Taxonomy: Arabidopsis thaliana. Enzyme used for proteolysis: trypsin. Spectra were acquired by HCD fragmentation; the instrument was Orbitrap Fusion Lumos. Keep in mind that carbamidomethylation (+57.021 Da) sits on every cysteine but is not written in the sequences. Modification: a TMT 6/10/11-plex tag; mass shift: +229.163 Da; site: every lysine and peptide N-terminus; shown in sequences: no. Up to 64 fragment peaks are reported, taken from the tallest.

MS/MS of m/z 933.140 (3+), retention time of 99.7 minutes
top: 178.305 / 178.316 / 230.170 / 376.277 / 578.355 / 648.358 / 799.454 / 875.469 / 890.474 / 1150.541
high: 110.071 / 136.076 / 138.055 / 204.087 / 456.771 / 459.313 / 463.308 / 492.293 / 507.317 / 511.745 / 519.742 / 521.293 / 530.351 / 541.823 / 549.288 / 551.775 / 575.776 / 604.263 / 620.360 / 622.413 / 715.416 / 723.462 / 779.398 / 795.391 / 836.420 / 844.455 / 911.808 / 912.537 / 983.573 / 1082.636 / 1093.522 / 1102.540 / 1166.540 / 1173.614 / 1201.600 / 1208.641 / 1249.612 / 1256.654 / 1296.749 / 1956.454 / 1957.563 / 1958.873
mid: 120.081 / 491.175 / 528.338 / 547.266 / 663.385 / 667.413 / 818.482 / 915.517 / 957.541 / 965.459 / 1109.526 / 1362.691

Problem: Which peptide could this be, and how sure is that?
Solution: DGFVM[+15.9949]GEGAGVLVM[+15.9949]ESLEHAMK
Confidence in the match: probable
Competing matches: DGFVMGEGAGVLVM[+15.9949]ESLEH[+15.9949]AMK (unlikely)
Positional isomers that this scan does not fully resolve.

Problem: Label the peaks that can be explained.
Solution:
110.071: imm(H)
120.081: imm(F)
230.170: cleaved tag
376.277: y1
507.317: y2
521.293: a3
549.288: b3
578.355: y3
620.360: a4
648.358: b4
715.416: y4
795.391: b5
844.455: y5
911.808: prec-CH4SO^3+
957.541: y6
1102.540: b10-CH4SO
1109.526: b9
1166.540: b10
1173.614: y8
1201.600: b11-CH4SO
1256.654: y9-CH4SO
Looks chimeric with: GLQVGDLAVVDISATTIDEDGSTGQAIPDAESK (4+), giving y2 463.308, b3 528.338, y4 663.385, b6 799.454, y6 875.469, b7 912.537, b8 983.573, b9 1082.636